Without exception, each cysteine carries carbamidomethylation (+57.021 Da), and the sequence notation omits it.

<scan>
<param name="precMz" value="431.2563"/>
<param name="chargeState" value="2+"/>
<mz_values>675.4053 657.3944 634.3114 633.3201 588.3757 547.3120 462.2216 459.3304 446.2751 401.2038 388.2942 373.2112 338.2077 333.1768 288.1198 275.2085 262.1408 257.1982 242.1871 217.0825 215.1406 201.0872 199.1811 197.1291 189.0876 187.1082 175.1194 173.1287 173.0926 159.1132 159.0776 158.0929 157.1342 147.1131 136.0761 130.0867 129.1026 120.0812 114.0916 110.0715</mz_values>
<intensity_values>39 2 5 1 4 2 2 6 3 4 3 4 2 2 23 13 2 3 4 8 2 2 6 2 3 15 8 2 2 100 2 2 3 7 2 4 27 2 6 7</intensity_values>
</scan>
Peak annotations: {"129.1026": "y1-H2O", "130.0867": "y1-NH3", "147.1131": "y1", "159.1132": "a2", "173.0926": "internal EA-CO", "187.1082": "b2", "189.0876": "internal SE-CO", "201.0872": "internal EA", "217.0825": "internal SE", "242.1871": "internal IK", "257.1982": "y2-H2O", "275.2085": "y2", "288.1198": "internal SEA", "338.2077": "y6^2", "388.2942": "y3", "401.2038": "internal SEAI", "459.3304": "y4", "588.3757": "y5", "657.3944": "y6-H2O", "675.4053": "y6"}
Putative IDs:
1) SVSEAIKK: 99%
Modifications: none | Precursor error: +1.5 ppm | Intensity explained: 81% | Backbone bonds with an ion: 6 of 7 | Source protein: Desmoplakin (DSP, P15924) | Residues: 2106-2113 | Precursor neutral mass: 860.498 Da | Order taken from the database: S1-V2

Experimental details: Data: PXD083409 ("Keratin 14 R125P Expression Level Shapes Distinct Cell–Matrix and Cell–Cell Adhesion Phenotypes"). Sampled organism(s): Homo sapiens. Peptides were produced with trypsin as the protease. The experiment used Q Exactive HF as its mass spectrometer.